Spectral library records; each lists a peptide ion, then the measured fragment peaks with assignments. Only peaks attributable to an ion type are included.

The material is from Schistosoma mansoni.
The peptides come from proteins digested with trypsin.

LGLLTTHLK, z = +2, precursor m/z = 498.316
[
74.060(3) <imm. T>
84.081(13) <imm. K-NH3>
86.097(100) <imm. L/I>
110.071(18) <imm. H>
129.102(13) <y1-H2O+>
130.086(6) <y1-NH3+>
143.118(8) <a2+>
147.113(8) <y1+>
171.112(7) <b2+>
197.128(2) <int LT-H2O>
199.180(7) <int LL-CO>
215.139(2) <int LT>
223.155(2) <int HL-CO>
227.175(2) <int LL>
239.114(2) <int TH>
251.149(5) <int HL>
260.196(3) <y2+>
284.197(4) <b3+>
340.162(5) <int TTH>
352.198(2) <int THL>
397.254(5) <y3+>
453.244(4) <int LTTH>
599.351(9) <y5+>
712.431(8) <y6+>
882.539(5) <y8+>
]
How sure: 0.99

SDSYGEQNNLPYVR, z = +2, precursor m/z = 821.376
[
136.075(100) <imm. Y>
175.119(67) <y1+>
203.066(17) <b2+>
228.134(12) <int NL>
235.144(22) <int YV-CO>
263.138(10) <int YV>
272.086(16) <b3-H2O+>
290.098(11) <b3+>
350.134(10) <int YGE>
517.275(15) <y4-NH3+>
534.304(100) <y4+>
761.428(11) <y6+>
875.476(24) <y7+>
1003.524(28) <y8+>
1132.583(10) <y9+>
1189.599(80) <y10+>
]
How sure: 0.99